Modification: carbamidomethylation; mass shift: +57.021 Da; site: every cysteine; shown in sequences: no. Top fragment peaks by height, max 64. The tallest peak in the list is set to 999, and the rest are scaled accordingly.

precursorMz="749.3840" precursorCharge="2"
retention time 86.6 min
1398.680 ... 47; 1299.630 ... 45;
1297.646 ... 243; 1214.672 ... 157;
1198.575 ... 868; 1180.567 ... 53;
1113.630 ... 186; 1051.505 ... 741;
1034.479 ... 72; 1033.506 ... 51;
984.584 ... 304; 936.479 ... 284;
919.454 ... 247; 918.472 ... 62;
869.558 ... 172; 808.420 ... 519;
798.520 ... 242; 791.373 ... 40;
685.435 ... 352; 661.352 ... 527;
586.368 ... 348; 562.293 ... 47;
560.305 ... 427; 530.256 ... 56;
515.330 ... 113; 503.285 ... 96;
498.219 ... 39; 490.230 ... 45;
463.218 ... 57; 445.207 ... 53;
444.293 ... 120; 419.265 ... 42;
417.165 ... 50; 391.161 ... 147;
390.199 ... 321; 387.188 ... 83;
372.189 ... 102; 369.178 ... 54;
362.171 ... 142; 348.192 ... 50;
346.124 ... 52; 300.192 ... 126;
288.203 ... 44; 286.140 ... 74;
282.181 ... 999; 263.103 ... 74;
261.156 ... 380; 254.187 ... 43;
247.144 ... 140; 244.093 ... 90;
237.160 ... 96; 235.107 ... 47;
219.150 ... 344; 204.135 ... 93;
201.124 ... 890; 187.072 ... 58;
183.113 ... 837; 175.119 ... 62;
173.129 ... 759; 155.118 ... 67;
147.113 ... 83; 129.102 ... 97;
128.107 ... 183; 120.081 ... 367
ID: VTVFDQFTGLEGGK (0.99)
Calculated mass: 1496.7511 Da
Precursor mass error: +1.6 ppm
Intensity explained: 77%
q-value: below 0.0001
Precursor neutral mass: 1496.753 Da
Ions assigned: b3-H2O 282.181; b2 201.124; y11 1198.575; b2-H2O 183.113; a2 173.129; y10 1051.505; y7 661.352; y8 808.420; y6 560.305; y3 261.156; imm F 120.081; int. VF-CO 219.150; y4 390.199; y9 936.479; y9-NH3 919.454; y12 1297.646; int. FDQ 391.161; int. VFD 362.171; int. VF 247.144; b3 300.192; y4-H2O 372.189; y1-H2O 129.102; y5 503.285; y2 204.135; int. DQ 244.093; y1 147.113; int. FD 263.103; y10-NH3 1034.479; y9-H2O 918.472; int. EG 187.072; int. TVFD 463.218; y11-H2O 1180.567; y10-H2O 1033.506; int. TVF 348.192; int. FD-CO 235.107; b5 562.293; y13 1398.680; int. VFDQ 490.230

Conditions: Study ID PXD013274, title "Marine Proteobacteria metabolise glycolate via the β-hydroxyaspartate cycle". The specimen is from Paracoccus denitrificans PD1222. Digestion of the proteins employed trypsin. MS/MS acquired on Q Exactive.